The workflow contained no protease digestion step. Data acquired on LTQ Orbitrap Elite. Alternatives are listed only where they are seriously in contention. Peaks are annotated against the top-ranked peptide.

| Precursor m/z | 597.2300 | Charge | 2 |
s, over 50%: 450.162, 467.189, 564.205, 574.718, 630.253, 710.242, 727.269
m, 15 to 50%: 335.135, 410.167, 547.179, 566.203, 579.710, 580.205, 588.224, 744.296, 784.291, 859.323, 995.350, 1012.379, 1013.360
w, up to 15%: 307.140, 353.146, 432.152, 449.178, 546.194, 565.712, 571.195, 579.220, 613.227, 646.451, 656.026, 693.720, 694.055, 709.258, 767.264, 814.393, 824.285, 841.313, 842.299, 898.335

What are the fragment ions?
y3 +GNY = 353.146, y4 +G = 410.167, y5 +G = 467.189, y6 +Y = 630.253, y7 +N = 744.296, y8 +D = 859.323, b4 = 335.135, b5 +D = 450.162, b6 +N = 564.205, b7 +Y = 727.269, b8 +G = 784.291, b9 +G = 841.313, b10 +G = 898.335, b11 +N = 1012.379, y6-NH3 = 613.227, y8-NH3 = 842.299, b5-H2O = 432.152, b6-H2O = 546.194, b6-NH3 = 547.179, b7-H2O = 709.258, b7-NH3 = 710.242, b8-NH3 = 767.264, b9-NH3 = 824.285, b11-NH3 = 995.350, a4 = 307.140, precursor-H2O^2+ = 588.224

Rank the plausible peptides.
GGGYDNYGGGNY [0.99]

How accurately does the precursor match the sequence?
+2.8 ppm, based on a calculated m/z of 597.2283.

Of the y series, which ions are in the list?
y3, y4, y5, y6, y7 and y8.